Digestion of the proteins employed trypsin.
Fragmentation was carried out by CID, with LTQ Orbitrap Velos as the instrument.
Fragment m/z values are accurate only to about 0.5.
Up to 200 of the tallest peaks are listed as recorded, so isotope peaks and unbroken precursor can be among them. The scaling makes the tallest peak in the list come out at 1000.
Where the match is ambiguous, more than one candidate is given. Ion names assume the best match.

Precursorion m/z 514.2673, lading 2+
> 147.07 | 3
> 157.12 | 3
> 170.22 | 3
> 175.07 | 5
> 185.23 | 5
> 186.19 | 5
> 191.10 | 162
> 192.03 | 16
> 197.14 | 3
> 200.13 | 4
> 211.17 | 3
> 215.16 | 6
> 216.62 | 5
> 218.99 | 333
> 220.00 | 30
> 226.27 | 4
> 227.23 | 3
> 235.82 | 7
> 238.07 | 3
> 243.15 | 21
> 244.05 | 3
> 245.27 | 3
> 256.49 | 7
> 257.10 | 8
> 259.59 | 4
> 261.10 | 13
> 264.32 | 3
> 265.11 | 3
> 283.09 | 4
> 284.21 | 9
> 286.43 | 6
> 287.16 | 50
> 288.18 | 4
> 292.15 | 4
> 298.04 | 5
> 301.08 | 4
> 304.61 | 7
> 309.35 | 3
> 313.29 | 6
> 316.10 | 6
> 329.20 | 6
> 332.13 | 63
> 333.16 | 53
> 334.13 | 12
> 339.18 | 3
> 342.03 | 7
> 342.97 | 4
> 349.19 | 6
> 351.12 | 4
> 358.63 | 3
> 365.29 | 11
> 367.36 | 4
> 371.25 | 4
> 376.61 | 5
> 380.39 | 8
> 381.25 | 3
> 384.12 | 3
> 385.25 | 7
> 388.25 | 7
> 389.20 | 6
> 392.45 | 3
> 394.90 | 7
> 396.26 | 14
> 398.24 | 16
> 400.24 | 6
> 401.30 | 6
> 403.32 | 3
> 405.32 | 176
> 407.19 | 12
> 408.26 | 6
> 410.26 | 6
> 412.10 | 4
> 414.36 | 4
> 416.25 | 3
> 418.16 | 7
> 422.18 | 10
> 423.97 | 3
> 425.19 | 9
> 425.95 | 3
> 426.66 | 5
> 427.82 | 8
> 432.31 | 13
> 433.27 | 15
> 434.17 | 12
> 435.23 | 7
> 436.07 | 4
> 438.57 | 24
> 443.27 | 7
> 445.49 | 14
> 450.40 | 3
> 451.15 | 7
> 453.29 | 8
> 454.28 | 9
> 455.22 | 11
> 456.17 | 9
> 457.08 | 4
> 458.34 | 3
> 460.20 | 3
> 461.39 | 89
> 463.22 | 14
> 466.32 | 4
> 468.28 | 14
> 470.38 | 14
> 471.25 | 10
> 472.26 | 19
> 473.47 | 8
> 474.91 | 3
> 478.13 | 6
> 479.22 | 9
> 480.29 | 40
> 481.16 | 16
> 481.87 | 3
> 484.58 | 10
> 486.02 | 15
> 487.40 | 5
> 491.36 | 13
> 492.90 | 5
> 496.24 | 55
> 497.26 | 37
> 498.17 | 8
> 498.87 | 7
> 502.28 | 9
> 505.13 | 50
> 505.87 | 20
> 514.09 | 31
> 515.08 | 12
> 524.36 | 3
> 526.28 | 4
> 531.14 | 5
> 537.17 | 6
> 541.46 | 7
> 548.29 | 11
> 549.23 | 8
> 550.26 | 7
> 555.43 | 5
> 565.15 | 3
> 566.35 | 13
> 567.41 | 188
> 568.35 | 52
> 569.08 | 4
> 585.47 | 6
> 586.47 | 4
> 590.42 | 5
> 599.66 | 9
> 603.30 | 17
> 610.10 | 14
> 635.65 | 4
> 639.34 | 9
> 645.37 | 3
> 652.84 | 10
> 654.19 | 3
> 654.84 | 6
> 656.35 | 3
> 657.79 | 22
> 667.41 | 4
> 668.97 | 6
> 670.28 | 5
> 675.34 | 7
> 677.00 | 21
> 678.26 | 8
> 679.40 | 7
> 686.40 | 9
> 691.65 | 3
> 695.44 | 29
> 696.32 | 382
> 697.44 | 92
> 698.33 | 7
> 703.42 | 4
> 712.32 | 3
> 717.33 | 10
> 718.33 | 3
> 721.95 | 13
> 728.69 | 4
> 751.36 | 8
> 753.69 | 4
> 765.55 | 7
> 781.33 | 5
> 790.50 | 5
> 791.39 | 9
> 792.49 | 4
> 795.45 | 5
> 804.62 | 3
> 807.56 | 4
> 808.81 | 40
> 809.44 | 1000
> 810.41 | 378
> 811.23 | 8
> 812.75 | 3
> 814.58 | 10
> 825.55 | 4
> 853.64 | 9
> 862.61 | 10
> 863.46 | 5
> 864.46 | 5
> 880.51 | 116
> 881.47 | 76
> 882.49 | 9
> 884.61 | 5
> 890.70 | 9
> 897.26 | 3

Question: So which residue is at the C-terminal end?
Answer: K, that is, lysine.

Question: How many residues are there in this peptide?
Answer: It has 8 residues.

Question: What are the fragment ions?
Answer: 191.10 = a_2; 218.99 = b_2; 332.13 = b_3; 405.32 = y_6^2; 461.39 = b_4; 480.29 = y_3; 481.16 = y_3 iso1; 567.41 = y_4; 568.35 = y_4 iso1; 695.44 = b_6; 696.32 = y_5; 697.44 = y_5 iso1; 809.44 = y_6; 810.41 = y_6 iso1; 880.51 = y_7

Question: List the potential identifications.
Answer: FALESFWK 99%